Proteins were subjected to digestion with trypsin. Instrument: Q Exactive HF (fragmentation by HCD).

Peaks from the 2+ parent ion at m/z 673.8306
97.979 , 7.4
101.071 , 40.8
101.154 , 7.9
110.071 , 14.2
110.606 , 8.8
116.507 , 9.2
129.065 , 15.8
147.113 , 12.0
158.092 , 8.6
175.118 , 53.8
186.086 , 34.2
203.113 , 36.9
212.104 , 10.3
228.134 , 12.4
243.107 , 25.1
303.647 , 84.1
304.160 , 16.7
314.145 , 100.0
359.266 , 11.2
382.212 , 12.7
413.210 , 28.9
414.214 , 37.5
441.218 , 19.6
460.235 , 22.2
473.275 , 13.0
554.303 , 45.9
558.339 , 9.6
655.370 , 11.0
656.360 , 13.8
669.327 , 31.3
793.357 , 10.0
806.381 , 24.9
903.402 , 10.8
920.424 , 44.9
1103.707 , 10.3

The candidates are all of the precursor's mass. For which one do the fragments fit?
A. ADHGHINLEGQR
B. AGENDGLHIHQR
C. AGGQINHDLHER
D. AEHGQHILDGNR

AGGQINHDLHER, choice C. A count of matched b and y ions gives 1 for A, 2 for B, 11 for C and 1 for D.

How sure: very high
Fragment ions: 101.071 a(2), 110.071 imm(H), 129.065 b(2), 158.092 a(3), 175.118 y(1), 186.086 b(3), 228.134 internal IN, 243.107 internal GGQ, 304.160 y(2), 314.145 b(4), 413.210 internal GQIN, 441.218 y(3), 554.303 y(4), 669.327 y(5), 793.357 b(8), 806.381 y(6), 903.402 y(7)-NH3, 920.424 y(7)